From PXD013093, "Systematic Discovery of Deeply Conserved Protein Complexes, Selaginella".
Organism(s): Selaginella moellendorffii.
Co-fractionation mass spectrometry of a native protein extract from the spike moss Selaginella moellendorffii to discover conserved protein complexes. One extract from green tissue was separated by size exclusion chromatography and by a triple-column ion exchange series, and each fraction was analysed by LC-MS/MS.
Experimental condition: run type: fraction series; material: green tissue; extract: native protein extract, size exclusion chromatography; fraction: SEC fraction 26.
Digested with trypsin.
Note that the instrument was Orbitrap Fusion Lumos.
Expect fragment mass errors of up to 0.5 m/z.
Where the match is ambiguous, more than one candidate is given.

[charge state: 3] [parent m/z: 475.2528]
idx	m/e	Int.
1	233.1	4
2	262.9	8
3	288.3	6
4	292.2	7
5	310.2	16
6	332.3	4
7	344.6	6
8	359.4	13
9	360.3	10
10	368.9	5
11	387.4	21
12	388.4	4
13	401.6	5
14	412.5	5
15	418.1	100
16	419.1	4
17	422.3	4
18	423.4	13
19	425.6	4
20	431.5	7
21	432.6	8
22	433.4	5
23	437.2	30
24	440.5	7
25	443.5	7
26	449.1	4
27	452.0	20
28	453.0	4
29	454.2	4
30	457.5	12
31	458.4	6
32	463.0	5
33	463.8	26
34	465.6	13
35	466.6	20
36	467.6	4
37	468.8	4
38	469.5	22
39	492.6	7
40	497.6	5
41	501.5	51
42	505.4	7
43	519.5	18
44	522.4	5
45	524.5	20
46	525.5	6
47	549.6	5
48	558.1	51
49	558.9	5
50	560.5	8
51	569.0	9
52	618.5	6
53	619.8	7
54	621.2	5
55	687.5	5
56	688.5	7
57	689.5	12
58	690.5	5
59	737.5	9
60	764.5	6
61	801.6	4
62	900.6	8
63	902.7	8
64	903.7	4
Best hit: DGHIVTNYHVIR, very strong
Mods: none
Theoretical neutral mass: 1422.7368 Da
Bond coverage: 10 of 11
From protein: PDZ domain-containing protein (SELMODRAFT_149210, D8RRH5)
Neutral mass: 1422.737 Da
Peaks accounted for: y4²⁺ = 262.9 | y2 = 288.3 | b3-H2O = 292.2 | b3 = 310.2 | y3 = 387.4 | y3 13C = 388.4 | y10³⁺ = 418.1 | b4 = 423.4 | y11³⁺ = 437.2 | y7²⁺ = 452.0 | p-H2O³⁺ = 469.5 | y8²⁺ = 501.5 | b9²⁺ = 519.5 | b5 = 522.4 | y4 = 524.5 | y4 13C = 525.5 | y9²⁺ = 558.1 | b10²⁺ = 569.0 | y5 = 687.5 | b7 = 737.5 | y6 = 801.6 | b8 = 900.6 | y7 = 902.7 | y7 13C = 903.7